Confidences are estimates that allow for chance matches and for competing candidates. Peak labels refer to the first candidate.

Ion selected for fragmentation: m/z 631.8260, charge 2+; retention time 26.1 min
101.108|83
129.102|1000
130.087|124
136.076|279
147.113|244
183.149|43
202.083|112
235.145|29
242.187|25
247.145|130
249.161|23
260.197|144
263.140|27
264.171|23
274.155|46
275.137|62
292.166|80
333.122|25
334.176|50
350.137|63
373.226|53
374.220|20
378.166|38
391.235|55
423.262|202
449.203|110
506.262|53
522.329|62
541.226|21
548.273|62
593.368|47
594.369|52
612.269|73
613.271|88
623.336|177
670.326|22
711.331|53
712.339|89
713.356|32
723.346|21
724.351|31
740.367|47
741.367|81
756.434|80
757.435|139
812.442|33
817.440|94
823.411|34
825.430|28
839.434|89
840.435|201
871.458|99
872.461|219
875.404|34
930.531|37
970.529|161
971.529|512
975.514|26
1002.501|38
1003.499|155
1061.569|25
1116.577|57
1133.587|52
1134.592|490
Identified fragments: 147.113: y1 +K, 260.197: y2 +L, 817.440: y7, 930.531: y8 +L, 1061.569: y9 +M, 202.083: b2 +SN, 333.122: b3 +M, 129.102: y1-H2O, 130.087: y1-NH3, 242.187: y2-H2O, 101.108: K immonium
Proposed sequence: SNMLSENNILK (90%)
Precursor error: +3.0 ppm | Bond coverage: 5 of 10 | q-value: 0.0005 | Species: Methanococcus maripaludis | Neutral mass: 1261.637 Da | Stretches of unproven order: S1-N2, S5-I9
Apparently also in the isolation window: KYVDYAVYLK/2 at m/z 631.35, with 292.166: b2, 391.235: b3, 423.262: y3, 506.262: b4, 522.329: y4, 593.368: y5, 740.367: b6, 756.434: y6, 839.434: b7, 871.458: y7, 970.529: y8, 1002.501: b8, 1133.587: y9

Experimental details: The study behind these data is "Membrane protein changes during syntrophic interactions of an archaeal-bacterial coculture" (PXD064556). Species listed for the study: Nitratidesulfovibrio vulgaris str. Hildenborough and Methanococcus maripaludis S2. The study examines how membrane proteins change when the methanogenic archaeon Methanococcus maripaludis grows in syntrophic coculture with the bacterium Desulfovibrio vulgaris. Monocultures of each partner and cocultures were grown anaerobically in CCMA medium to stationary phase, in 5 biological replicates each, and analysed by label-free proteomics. Sample conditions: treatment: monoculture; material: whole cells; medium: CCMA medium, anaerobic, 37 °C; time: stationary phase. Cleaved with trypsin. The measurements used Orbitrap Exploris 480 as the mass spectrometer and HCD for fragmentation.